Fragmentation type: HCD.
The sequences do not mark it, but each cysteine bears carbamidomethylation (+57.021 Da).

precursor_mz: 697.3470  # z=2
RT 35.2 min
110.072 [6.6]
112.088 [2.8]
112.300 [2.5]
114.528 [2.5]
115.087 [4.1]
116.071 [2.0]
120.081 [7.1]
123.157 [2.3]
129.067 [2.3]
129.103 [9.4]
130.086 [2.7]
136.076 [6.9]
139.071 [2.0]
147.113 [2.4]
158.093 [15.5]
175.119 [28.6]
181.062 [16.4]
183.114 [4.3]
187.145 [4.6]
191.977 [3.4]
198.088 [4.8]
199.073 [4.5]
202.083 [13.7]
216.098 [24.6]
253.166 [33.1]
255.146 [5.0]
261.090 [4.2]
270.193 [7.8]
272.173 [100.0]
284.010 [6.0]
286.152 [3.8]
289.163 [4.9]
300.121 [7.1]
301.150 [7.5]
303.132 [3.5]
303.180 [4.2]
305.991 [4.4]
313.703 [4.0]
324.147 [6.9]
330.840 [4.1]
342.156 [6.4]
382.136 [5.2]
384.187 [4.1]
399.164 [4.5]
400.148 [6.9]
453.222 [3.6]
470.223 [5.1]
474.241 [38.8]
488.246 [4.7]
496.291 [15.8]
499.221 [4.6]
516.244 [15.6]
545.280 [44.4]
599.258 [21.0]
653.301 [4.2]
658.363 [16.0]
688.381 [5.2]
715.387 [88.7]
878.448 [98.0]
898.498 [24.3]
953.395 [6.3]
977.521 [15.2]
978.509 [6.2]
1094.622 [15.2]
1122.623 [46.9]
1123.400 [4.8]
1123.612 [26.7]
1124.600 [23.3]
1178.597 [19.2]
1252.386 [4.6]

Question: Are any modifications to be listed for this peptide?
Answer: No, nothing to report.

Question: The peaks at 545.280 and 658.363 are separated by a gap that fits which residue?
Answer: The interval measures 113.083 and matches leucine or isoleucine (L/I), residue mass 113.084.

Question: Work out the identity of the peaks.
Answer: 175.119 y1; 289.163 y3; 474.241 y6; 545.280 y7; 658.363 y8; 715.387 y9; 878.448 y10; 977.521 y11; 1178.597 y13; 216.098 b2; 303.132 b3; 516.244 b5; 158.093 y1-17; 198.088 b2-18; 199.073 b2-17; 399.164 b4-18; 400.148 b4-17; 499.221 b5-17; 488.246 a5; 129.067 AG internal; 202.083 SN internal; 301.150 SNV internal; 112.088 R-17 immonium; 136.076 Y immonium

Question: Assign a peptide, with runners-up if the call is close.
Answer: SQSNVYGLAGGAGGR (prob. 99%)

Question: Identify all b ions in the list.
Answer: b2, b3 and b5.

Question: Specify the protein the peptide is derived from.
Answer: KICSTOR complex protein kaptin (KPTN, Q9Y664), residues 24 to 38.

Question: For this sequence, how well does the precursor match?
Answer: theoretical_mz=697.3446; error=+3.5 ppm.